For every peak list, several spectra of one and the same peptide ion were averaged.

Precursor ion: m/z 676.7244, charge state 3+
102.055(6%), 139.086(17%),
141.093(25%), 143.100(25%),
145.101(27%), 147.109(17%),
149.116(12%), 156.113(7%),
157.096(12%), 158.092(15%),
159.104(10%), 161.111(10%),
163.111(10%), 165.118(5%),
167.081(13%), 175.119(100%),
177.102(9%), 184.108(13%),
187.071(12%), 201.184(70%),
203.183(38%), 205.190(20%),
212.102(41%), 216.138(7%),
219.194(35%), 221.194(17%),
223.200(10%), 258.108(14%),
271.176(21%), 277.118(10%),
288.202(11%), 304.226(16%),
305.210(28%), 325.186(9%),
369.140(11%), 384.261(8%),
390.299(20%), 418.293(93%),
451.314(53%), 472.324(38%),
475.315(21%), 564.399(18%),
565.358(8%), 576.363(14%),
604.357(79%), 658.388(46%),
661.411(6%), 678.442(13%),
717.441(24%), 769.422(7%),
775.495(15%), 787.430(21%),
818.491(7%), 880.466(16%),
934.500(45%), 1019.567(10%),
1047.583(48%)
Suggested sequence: (+304.21)-IGEITSGGFSPNLK(+304.21)
How sure: very strong, 99%
PTMs: an iTRAQ 8-plex tag on the N-terminus and an iTRAQ 8-plex tag on K14; Formula: C77[13C]14H150N22[15N]2O27; Calculated mass: 2027.1513 Da; Bonds covered: 10 of 13; Organism: Arabidopsis thaliana
Fragment assignments: [(102.055, "Imm-E"), (305.210, "tag ion"), (325.186, "internal PNL"), (390.299, "a1+"), (418.293, "b1+"), (451.314, "y1+"), (475.315, "b2+"), (564.399, "y2+"), (576.363, "a3+"), (604.357, "b3+"), (661.411, "y3-NH3+"), (678.442, "y3+"), (717.441, "b4+"), (775.495, "y4+"), (818.491, "b5+"), (1019.567, "b8+")]

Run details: This sample is of Arabidopsis thaliana origin. Fragmentation | HCD.